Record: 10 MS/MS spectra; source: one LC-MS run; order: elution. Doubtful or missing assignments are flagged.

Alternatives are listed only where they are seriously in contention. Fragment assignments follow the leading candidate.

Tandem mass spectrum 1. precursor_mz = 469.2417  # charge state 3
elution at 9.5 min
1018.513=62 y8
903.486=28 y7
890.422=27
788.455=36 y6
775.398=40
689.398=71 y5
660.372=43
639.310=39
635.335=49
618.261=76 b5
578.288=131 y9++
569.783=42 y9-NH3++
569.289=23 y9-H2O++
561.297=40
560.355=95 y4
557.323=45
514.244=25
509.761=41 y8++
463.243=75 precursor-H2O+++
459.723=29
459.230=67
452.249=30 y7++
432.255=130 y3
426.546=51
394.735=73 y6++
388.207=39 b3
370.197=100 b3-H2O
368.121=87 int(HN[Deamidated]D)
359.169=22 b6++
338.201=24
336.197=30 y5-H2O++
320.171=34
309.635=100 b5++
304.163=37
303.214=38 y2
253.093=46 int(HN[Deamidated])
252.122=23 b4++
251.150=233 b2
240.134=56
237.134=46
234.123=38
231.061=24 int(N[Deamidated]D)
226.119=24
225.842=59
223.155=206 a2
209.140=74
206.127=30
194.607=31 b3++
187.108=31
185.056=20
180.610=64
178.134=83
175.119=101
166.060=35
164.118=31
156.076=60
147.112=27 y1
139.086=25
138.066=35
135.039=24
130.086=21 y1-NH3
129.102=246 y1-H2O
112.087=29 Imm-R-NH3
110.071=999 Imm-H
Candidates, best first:
- HLHN[Deamidated]DVEKERK, near certain
Protein match: Protein polybromo-1 (PBRM1, Q86U86)
Residues: 897-907
Measured neutral mass: 1404.703 Da

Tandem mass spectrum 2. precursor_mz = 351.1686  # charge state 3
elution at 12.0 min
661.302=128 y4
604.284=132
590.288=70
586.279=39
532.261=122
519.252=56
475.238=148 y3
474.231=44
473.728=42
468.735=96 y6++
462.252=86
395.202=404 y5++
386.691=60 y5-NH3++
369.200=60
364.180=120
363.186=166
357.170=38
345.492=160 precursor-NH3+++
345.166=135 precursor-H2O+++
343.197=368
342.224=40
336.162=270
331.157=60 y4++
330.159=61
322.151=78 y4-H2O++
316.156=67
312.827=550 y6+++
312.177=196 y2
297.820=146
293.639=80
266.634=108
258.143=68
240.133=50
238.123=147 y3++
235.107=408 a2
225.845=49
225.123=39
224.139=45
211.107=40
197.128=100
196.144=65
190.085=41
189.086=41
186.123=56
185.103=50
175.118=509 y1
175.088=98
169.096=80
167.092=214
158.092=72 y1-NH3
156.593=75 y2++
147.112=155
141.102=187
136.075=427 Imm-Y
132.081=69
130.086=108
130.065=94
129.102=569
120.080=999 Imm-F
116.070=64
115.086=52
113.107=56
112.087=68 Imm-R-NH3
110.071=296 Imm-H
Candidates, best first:
- DFKE[Carbamidomethyl]YHR, long shot
- DFKEYH[Carbamidomethyl]R, long shot
- DFK[Carbamidomethyl]EYHR, long shot
The peaks do not settle the modification site.
Measured neutral mass: 1050.484 Da

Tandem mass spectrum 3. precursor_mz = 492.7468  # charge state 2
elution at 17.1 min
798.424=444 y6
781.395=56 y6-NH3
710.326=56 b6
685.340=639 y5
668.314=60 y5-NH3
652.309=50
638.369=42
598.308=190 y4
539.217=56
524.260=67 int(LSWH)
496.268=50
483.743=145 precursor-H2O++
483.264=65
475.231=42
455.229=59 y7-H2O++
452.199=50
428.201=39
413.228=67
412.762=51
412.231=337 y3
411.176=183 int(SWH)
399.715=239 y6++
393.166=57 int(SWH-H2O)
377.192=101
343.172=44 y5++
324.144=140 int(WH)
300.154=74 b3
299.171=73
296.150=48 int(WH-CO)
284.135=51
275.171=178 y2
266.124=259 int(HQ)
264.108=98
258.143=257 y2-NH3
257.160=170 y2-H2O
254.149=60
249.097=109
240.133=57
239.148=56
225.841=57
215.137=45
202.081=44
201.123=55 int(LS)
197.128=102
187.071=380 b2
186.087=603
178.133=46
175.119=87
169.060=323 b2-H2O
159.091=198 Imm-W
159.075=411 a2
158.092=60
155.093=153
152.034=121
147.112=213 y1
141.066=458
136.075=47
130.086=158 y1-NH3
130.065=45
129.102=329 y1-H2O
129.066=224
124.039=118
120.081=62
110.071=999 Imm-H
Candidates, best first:
- GQ[Deamidated]LSWHQK, near certain
Protein match: SWI/SNF-related matrix-associated actin-dependent regulator of chromatin subfamily B member 1 (SMARCB1, Q12824)
Residues: 317-324
Measured neutral mass: 983.479 Da

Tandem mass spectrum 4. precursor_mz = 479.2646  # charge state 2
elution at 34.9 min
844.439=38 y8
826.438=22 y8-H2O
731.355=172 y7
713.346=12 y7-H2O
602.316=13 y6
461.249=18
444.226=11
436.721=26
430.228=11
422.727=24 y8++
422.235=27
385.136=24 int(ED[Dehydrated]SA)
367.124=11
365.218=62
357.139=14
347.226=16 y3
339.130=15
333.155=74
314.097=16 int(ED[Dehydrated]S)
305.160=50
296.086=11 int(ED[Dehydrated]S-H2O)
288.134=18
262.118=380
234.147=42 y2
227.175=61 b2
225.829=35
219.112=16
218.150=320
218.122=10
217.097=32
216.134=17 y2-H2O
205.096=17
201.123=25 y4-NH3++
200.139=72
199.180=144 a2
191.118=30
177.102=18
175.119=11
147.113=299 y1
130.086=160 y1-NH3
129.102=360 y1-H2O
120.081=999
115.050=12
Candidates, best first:
- LLED[Dehydrated]SALSK, toss-up
- LLEDS[Dehydrated]ALSK, long shot
- LLE[Dehydrated]DSALSK, long shot
The peaks do not settle the modification site.
Protein match: SWI/SNF-related matrix-associated actin-dependent regulator of chromatin subfamily D member 1 (SMARCD1, Q96GM5)
Residues: 215-223
Measured neutral mass: 956.515 Da

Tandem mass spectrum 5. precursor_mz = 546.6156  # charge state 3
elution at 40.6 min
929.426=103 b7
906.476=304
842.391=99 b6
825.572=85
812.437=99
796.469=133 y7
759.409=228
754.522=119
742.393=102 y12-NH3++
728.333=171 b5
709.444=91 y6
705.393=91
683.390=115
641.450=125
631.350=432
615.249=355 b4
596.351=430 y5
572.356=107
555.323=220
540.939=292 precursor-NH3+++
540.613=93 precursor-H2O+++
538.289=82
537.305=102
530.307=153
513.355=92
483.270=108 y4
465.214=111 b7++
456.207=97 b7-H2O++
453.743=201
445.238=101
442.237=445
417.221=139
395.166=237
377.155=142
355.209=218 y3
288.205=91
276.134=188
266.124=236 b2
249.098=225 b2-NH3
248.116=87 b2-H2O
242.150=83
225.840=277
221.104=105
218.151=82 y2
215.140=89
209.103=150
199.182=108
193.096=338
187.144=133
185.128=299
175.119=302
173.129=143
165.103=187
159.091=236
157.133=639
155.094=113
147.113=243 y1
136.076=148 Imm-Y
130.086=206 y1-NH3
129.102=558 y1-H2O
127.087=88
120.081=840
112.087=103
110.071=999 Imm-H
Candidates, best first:
- HQE[Carbamidomethyl]YLNSILQHAK, long shot
Measured neutral mass: 1636.825 Da

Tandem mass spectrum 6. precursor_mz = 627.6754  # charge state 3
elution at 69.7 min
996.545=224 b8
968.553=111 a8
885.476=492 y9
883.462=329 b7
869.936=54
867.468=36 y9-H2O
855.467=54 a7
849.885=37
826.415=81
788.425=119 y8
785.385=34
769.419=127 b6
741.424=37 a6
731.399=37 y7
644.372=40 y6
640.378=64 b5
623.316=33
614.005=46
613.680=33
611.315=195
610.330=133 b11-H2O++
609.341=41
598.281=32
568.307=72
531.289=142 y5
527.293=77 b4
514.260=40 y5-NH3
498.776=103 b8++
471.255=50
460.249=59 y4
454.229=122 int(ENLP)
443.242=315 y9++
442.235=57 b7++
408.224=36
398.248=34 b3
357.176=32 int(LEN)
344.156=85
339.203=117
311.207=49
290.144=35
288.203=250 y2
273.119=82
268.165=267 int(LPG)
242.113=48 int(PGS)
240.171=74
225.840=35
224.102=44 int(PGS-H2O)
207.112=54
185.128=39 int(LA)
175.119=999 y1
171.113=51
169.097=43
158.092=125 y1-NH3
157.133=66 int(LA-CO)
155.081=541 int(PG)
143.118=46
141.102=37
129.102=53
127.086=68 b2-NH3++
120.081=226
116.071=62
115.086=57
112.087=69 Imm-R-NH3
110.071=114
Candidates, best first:
- RIQELENLPGSLAGDLR, near certain
Protein match: SWI/SNF-related matrix-associated actin-dependent regulator of chromatin subfamily A member 4 (SMARCA4, P51532)
Residues: 381-397
Measured neutral mass: 1880.004 Da

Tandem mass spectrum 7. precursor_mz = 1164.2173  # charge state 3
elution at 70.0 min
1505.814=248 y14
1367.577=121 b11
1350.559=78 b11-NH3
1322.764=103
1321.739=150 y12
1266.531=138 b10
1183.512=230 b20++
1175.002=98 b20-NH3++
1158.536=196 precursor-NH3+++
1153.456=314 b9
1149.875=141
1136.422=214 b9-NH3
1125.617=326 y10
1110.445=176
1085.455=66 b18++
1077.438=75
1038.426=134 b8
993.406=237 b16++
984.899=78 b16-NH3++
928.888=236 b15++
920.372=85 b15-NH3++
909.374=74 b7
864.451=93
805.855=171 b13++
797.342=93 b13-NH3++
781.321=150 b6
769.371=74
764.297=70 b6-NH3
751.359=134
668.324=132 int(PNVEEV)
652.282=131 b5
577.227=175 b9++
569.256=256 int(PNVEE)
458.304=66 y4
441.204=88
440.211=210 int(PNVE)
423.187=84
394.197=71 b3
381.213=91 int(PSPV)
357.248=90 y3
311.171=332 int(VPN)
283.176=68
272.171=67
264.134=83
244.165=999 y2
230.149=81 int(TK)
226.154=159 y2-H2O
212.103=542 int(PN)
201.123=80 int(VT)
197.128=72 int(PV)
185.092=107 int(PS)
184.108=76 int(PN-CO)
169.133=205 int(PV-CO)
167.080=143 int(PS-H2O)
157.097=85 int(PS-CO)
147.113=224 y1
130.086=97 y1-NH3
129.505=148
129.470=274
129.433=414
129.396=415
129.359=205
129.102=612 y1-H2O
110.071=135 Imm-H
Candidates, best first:
- [Carbamyl]-GHREEEQEDLTKDMDEPSPVPNVEEVTLPK, very likely
Protein match: SWI/SNF complex subunit SMARCC2 (SMARCC2, Q8TAQ2)
Residues: 330-359
Measured neutral mass: 3489.630 Da

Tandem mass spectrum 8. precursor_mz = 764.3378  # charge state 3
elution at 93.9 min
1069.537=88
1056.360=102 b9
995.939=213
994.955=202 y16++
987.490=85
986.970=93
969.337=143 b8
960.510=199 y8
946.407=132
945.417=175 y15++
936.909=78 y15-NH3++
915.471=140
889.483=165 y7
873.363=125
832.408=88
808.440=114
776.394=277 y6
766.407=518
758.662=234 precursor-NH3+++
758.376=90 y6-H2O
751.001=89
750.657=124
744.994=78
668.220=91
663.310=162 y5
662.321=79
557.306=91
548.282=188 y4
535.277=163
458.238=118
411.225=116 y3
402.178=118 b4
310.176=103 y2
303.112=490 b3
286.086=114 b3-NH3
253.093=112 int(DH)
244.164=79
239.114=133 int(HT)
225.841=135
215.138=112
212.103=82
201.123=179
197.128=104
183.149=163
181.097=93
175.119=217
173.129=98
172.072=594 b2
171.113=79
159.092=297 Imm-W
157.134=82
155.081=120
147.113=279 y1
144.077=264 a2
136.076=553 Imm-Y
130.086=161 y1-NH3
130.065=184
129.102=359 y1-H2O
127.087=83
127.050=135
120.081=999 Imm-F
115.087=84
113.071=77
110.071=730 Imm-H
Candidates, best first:
- NGMVEDWDSFQAILDHTYK and a sodium ion in place of a proton (+21.982 Da), position not fixed by the fragments, very likely
Protein match: Actin-like protein 6A (ACTL6A, O96019)
Residues: 90-108
Measured neutral mass: 2289.992 Da

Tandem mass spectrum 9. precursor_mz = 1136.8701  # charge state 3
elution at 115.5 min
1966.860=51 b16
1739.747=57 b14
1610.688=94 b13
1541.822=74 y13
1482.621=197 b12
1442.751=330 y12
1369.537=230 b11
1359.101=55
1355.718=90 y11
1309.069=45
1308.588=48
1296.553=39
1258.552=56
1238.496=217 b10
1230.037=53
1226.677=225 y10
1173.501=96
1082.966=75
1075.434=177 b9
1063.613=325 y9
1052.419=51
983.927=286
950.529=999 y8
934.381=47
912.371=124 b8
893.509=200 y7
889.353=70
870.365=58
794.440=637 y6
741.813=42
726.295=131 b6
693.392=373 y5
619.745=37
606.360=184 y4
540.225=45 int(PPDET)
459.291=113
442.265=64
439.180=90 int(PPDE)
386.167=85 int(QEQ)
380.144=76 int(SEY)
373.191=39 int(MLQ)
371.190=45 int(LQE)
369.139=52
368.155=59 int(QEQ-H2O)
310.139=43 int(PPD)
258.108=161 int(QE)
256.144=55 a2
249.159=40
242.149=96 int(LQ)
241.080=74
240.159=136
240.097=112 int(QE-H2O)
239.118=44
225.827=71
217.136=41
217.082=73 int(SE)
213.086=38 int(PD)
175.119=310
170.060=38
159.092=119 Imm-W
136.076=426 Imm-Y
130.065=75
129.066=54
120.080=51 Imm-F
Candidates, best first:
- WPPDETGEYYMLQEQVSEYLGVTSFK[Formyl]RK, very likely
Protein match: PHD finger protein 10 (PHF10, Q8WUB8)
Residues: 79-106
Measured neutral mass: 3407.588 Da

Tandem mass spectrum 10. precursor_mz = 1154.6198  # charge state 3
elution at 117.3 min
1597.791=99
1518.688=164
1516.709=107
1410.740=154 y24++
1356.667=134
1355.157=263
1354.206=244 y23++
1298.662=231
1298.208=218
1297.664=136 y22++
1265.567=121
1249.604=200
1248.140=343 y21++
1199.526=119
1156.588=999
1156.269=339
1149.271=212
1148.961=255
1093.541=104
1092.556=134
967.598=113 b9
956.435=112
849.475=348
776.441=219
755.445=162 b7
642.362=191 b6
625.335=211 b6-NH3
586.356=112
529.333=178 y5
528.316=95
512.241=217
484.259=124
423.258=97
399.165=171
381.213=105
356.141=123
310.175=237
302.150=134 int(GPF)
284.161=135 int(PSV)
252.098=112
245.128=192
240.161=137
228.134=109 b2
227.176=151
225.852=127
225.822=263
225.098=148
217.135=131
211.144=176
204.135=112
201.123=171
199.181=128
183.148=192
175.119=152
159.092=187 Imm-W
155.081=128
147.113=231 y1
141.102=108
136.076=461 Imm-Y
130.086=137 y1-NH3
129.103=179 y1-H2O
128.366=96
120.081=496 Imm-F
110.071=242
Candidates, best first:
- INGPFLIIVPLSTLSNWAYEFDK[Carbamidomethyl]WAPSVVK, long shot
- INGPFLIIVPLSTLSNWAYEFD[Carbamidomethyl]KWAPSVVK, long shot
The peaks do not settle the modification site.
Measured neutral mass: 3460.838 Da

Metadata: The material is from Homo sapiens. PBAF (expressed in Expi293F cells) mixed 1:1 with acetylated nucleosome plus ADP-BeF3, cross-linked with DSS, acetone precipitated, reduced, alkylated, trypsin digested, C18 desalted; EASY-nLC, Q Exactive DDA, pLink2 analysis. Sample details: strain: Expi293F; material: purified recombinant PBAF complex bound to acetylated nucleosome; treatment: DSS cross-linking with ADP-BeF3. The peptides come from proteins digested with trypsin. Instrument: Q Exactive, HCD.